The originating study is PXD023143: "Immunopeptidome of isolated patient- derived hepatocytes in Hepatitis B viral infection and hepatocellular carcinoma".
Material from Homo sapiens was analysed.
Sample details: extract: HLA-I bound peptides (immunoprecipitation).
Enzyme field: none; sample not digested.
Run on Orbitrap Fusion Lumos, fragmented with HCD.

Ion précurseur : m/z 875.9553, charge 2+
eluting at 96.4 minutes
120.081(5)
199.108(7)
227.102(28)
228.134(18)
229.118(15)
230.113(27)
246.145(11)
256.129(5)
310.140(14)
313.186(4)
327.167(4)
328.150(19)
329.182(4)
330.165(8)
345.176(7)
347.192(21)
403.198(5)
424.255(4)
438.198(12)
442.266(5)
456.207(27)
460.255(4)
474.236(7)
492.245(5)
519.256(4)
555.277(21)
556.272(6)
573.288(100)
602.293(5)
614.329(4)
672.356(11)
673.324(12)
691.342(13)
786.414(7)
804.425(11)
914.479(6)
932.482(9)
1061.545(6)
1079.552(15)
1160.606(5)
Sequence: TATFAQALQFVPETQV
Probability: 0.99
Lower-ranked matches: none
Mods: none; Monoisotopic mass: 1749.8938 Da; Bond coverage: 8 of 15; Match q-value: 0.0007; Order not shown by the fragments: T1-A5, Q6-A7, P12-E13, Q15-V16
Annotation:
ion	m/z
y2	246.145
y3	347.192
y5	573.288
y6	672.356
b5	492.245
b7	691.342
b8	804.425
b9	932.482
b10	1079.552
y2-H2O	228.134
y2-NH3	229.118
y3-H2O	329.182
y3-NH3	330.165
y5-H2O	555.277
b3-H2O	256.129
b4-H2O	403.198
b5-H2O	474.236
b6-H2O	602.293
b7-H2O	673.324
b8-H2O	786.414
b9-H2O	914.479
b10-H2O	1061.545
b11-H2O	1160.606
int. PE-CO	199.108
int. PE	227.102
int. TQ	230.113
int. PET-H2O	310.140
int. QAL	313.186
int. PET	328.150
int. PETQ	456.207
int. ALQF	460.255
immonium F	120.081